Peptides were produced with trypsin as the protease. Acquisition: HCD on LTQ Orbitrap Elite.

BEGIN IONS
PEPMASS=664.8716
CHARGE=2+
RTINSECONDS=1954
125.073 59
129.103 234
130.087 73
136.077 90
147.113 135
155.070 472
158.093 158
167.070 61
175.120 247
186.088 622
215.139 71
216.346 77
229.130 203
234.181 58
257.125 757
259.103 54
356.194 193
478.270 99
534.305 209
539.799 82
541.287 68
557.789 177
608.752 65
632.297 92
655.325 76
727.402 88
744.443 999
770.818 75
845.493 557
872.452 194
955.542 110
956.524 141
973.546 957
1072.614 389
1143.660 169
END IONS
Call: NAAVQTPLPVYR (almost certain)
Matched intensity: 73%
Fragment ions:
744.44,y6
973.55,y8
257.13,b3
186.09,b2
845.49,y7
1072.61,y9
175.12,y1
534.31,y4
229.13,a3
356.19,b4
1143.66,y10
158.09,a2
956.52,y8-NH3
955.54,y8-H2O
478.27,y8-H2O^2
136.08,Imm-Y